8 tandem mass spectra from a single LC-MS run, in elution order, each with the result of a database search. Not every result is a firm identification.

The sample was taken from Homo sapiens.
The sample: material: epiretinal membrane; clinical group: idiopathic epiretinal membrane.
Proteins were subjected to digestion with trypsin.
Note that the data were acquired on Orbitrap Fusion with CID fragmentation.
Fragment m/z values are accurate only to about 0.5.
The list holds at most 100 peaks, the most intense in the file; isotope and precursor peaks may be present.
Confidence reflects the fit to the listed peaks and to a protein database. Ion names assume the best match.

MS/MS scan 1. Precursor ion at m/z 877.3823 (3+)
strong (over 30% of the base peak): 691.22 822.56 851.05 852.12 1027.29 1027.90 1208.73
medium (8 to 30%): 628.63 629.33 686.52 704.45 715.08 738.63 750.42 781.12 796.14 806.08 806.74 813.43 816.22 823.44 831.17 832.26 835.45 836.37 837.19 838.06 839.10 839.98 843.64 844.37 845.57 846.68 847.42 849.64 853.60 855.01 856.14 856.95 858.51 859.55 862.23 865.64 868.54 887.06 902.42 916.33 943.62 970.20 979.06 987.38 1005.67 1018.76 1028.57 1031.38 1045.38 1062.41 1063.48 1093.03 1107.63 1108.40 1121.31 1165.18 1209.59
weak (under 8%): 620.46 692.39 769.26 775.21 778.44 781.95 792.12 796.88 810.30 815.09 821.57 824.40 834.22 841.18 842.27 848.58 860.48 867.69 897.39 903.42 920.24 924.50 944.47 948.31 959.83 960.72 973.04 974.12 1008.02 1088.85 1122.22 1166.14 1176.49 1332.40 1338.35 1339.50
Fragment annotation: 686.52 [y12++], 750.42 [y13++ +Q], 822.56 [y15++ +GS], 887.06 [y16++ +E], 943.62 [y17++ +L], 979.06 [y18++ +A], 1027.29 [y19++ +P], 1107.63 [y20++ +C[Carbamidomethyl]], 1165.18 [y21++ +D], 1208.73 [y22++ +S], 858.51 [b8], 987.38 [b9 +E]
Proposed sequence: TLSDC[Carbamidomethyl]PALEGSQN[Deamidated]GC[Carbamidomethyl]QHENDAAVR 0.50; alternatively TLSDC[Carbamidomethyl]PALEGSQNGC[Carbamidomethyl]QHEN[Deamidated]DAAVR 0.30; alternatively anything else 0.20
The doubt is over which residue is modified.
Measured neutral mass: 2629.125 Da

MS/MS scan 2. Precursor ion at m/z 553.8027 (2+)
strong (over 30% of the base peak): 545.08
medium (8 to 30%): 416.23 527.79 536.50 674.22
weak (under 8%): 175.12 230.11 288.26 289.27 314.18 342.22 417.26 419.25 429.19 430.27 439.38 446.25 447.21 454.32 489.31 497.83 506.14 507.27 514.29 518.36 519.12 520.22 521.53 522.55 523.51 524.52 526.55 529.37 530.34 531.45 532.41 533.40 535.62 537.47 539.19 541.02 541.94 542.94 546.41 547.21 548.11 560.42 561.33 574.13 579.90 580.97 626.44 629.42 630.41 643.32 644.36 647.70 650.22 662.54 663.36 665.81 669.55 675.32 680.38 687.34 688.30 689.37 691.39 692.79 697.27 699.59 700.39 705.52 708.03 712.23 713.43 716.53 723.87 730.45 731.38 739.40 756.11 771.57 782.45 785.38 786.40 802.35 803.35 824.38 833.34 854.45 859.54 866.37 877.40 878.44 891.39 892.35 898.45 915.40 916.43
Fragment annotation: 288.26 [y2 +IR], 416.23 [y3 +Q], 529.37 [y4 +L], 643.32 [y5 +N], 730.45 [y6 +S], 877.40 [y7 +F], 439.38 [y7++], 447.21 [b4-NH3], 674.22 [b6-NH3], 802.35 [b7-NH3], 915.40 [b8-NH3], 545.08 [p-H2O++], 417.26 [y3 13C], 530.34 [y4 13C], 644.36 [y5 13C], 675.32 [b6-NH3 13C], 731.38 [y6 13C], 803.35 [b7-NH3 13C], 878.44 [y7 13C], 916.43 [b8-NH3 13C]
Proposed sequence: QTFSNLQIR 0.99
Precursor error: +2.6 ppm
Measured neutral mass: 1105.591 Da
Order taken from the database: Q1-T2, I8-R9

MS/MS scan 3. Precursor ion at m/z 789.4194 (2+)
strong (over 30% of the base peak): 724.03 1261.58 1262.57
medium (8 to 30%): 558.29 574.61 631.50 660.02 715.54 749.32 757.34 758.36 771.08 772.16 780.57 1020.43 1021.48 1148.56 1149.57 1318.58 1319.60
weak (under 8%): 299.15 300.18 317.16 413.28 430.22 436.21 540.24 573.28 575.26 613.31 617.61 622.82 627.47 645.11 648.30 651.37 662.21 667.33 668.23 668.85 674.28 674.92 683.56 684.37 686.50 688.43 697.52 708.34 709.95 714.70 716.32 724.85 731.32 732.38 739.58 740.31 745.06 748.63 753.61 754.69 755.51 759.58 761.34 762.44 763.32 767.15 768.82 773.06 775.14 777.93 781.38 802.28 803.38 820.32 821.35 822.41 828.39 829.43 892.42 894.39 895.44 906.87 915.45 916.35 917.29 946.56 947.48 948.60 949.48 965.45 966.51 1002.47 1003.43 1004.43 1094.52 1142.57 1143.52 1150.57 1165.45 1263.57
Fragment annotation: 317.16 [y3 +GQL], 430.22 [y4 +L], 558.29 [y5 +Q], 757.34 [y7 +AQ], 894.39 [y8 +H], 965.45 [y9 +A], 1094.52 [y10 +E], 1165.45 [y11 +A], 613.31 [b6], 821.35 [b8 +AH], 892.42 [b9 +A], 1020.43 [b10 +Q], 1148.56 [b11 +Q], 1261.58 [b12 +L], 631.50 [b12++], 1318.58 [b13 +G], 660.02 [b13++], 299.15 [y3-H2O], 540.24 [y5-H2O], 740.31 [y7-NH3], 1002.47 [b10-H2O], 724.03 [b14++ or y14-H2O++], 780.57 [p-H2O++], 758.36 [y7 13C], 822.41 [b8 13C], 895.44 [y8 13C], 966.51 [y9 13C], 1021.48 [b10 13C], 1149.57 [b11 13C], 1262.57 [b12 13C], 1319.60 [b13 13C]
Proposed sequence: LVEAAEAHAQQLGQL 0.99
Precursor error: +2.1 ppm
Measured neutral mass: 1576.824 Da
Order taken from the database: L1-A4, Q14-L15

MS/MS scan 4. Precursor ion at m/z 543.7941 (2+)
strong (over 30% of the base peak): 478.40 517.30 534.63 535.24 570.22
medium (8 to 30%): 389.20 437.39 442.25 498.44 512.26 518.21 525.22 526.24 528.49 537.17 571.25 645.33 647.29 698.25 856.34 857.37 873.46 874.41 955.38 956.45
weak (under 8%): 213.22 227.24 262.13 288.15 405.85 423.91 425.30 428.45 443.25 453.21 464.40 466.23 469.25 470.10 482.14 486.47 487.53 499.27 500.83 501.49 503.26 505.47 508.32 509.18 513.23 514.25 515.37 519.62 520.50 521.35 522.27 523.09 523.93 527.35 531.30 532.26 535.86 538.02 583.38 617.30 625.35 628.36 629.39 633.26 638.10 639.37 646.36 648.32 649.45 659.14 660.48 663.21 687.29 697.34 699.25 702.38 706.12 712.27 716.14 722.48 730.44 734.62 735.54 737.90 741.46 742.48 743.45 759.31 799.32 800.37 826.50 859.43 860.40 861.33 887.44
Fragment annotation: 288.15 [y3 +GVL], 389.20 [y4 +T], 517.30 [y5 +Q], 645.33 [y6 +Q], 887.44 [y8 +EL], 442.25 [b4], 570.22 [b5 +Q], 698.25 [b6 +Q], 799.32 [b7 +T], 856.34 [b8 +G], 955.38 [b9 +V], 534.63 [p-H2O++], 443.25 [b4 13C], 518.21 [y5 13C], 571.25 [b5 13C], 646.36 [y6 13C], 699.25 [b6 13C], 800.37 [b7 13C], 956.45 [b9 13C]
Proposed sequence: AQELQQTGVL 0.99
Precursor error: +1.8 ppm
Measured neutral mass: 1085.574 Da
Order taken from the database: A1-Q2, E3-L4

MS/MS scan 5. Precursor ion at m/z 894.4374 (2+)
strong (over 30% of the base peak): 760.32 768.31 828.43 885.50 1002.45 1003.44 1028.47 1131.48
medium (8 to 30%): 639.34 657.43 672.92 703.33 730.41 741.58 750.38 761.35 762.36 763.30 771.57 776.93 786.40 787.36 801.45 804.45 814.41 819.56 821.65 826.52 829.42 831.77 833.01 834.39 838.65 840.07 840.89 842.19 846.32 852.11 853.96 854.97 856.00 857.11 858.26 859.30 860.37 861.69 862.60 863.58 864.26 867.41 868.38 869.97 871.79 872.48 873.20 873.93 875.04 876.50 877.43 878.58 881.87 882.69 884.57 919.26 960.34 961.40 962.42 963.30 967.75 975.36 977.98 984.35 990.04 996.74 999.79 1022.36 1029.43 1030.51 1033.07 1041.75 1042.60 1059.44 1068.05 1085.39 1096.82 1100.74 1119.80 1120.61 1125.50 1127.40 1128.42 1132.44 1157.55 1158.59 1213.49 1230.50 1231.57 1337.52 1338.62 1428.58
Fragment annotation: 703.33 [y6], 760.32 [y7 +G], 960.34 [y9 +AE], 1059.44 [y10 +V], 828.43 [b8], 1028.47 [b10 +AE], 1085.39 [b11 +G], 1213.49 [b12 +Q], 885.50 [p-H2O++], 761.35 [y7 13C], 829.42 [b8 13C], 961.40 [y9 13C], 1029.43 [b10 13C]
Proposed sequence: IEPSSSQVAEGQTLDLN 0.30; alternatively anything else 0.70
Measured neutral mass: 1786.860 Da

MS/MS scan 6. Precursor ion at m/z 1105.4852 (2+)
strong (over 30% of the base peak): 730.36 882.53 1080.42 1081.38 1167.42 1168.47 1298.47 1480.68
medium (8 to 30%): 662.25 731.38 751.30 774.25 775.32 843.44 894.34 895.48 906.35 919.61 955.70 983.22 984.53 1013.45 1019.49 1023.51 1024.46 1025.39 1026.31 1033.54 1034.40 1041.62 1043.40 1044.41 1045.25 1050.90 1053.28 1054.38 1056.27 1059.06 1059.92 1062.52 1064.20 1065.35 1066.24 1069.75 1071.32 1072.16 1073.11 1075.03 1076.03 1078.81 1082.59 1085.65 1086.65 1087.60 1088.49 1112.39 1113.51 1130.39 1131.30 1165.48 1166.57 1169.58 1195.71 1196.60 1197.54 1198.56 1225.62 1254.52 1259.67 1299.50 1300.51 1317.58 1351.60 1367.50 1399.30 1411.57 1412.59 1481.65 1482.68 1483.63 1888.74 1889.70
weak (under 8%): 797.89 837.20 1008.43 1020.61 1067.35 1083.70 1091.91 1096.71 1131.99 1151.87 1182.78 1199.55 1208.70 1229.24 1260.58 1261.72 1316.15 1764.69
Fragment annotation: 1080.42 [y9], 1167.42 [y10 +S], 1298.47 [y11 +M], 1411.57 [y12 +L], 1482.68 [y13 +A], 1041.62 [y20++], 1043.40 [b12], 1130.39 [b13 +S], 1888.74 [b20], 662.25 [y5-NH3], 1764.69 [y17-NH3], 882.53 [y17-H2O++], 894.34 [b11-H2O], 1025.39 [b12-H2O], 1112.39 [b13-H2O], 1026.31 [b12-H2O 13C], 1044.41 [b12 13C], 1081.38 [y9 13C], 1113.51 [b13-H2O 13C], 1131.30 [b13 13C], 1168.47 [y10 13C], 1299.50 [y11 13C], 1412.59 [y12 13C], 1483.63 [y13 13C]
Proposed sequence: GAGDQGGGQALMSPGSC[Carbamidomethyl]LEDFR 0.90
Precursor error: +1.4 ppm
Measured neutral mass: 2208.956 Da
Order taken from the database: G1-A2, G3-Q9, P14-D20, F21-R22

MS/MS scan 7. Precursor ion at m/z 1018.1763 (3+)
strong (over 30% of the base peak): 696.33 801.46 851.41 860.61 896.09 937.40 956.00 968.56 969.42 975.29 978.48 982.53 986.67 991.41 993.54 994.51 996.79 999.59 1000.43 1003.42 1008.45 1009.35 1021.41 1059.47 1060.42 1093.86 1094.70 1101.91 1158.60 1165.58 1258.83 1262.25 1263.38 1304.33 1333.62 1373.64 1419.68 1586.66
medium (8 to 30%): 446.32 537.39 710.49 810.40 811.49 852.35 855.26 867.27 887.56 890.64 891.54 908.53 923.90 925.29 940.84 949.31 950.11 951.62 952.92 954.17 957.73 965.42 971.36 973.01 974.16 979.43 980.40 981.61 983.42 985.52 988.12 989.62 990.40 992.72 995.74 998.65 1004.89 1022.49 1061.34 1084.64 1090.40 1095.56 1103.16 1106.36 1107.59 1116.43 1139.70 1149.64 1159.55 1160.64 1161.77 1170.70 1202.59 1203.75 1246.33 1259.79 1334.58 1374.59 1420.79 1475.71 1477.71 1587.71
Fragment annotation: 810.40 [y8], 867.27 [y9 +G], 998.65 [y10 +M], 1419.68 [y15], 710.49 [y15++], 860.61 [y18++ +GQD], 896.09 [y19++ +A], 1101.91 [y24++], 1165.58 [y25++ +Q], 1258.83 [y27++ +GE], 537.39 [b6], 851.41 [b9 +GEQ], 908.53 [b10 +G], 1021.41 [b11 +L], 1333.62 [b15], 696.33 [b16++ +G], 1093.86 [b24++], 1116.43 [b12-H2O], 1084.64 [b24-H2O++], 1022.49 [b11 13C], 1334.58 [b15 13C], 1420.79 [y15 13C]
Proposed sequence: GIPGP[Oxidation]VGEQGLP[Oxidation]GAAGQDGP[Oxidation]PGPMGP[Oxidation]P[Oxidation]GLPGLK 0.15; alternatively GIPGP[Oxidation]VGEQGLP[Oxidation]GAAGQDGP[Oxidation]PGPMGP[Oxidation]PGLP[Oxidation]GLK 0.10; alternatively GIPGP[Oxidation]VGEQGLP[Oxidation]GAAGQDGPPGP[Oxidation]MGP[Oxidation]P[Oxidation]GLPGLK 0.05; alternatively GIPGP[Oxidation]VGEQGLP[Oxidation]GAAGQDGPPGP[Oxidation]MGP[Oxidation]PGLP[Oxidation]GLK 0.05; alternatively anything else 0.65
The doubt is over which residue is modified.
Measured neutral mass: 3051.507 Da

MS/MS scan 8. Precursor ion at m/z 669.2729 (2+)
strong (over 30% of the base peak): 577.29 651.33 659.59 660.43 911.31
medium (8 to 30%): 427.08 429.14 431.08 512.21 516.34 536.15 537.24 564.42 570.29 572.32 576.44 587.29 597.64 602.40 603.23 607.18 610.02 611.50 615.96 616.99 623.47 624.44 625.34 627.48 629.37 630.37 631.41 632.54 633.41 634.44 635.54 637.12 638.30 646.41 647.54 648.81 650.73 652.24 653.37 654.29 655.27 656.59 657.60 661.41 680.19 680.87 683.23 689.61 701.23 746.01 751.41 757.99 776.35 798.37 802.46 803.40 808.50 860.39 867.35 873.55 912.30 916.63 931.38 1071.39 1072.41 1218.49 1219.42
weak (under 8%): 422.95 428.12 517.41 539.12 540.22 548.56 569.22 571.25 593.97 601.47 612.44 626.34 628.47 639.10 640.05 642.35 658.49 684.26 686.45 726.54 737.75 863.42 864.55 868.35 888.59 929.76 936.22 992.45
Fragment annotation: 427.08 [y3 +C[Carbamidomethyl]FT], 540.22 [y4 +I], 655.27 [y5 +D], 931.38 [y7 +EF], 536.15 [b5], 683.23 [b6 +F], 911.31 [b8 +DI], 1071.39 [b9 +C[Carbamidomethyl]], 1218.49 [b10 +F], 660.43 [p-H2O++], 428.12 [y3 13C], 537.24 [b5 13C], 684.26 [b6 13C], 912.30 [b8 13C], 1219.42 [b10 13C]
Proposed sequence: DAGYEFDIC[Carbamidomethyl]FT 0.99
Precursor error: +2.3 ppm
Measured neutral mass: 1336.531 Da
Order taken from the database: D1-Y4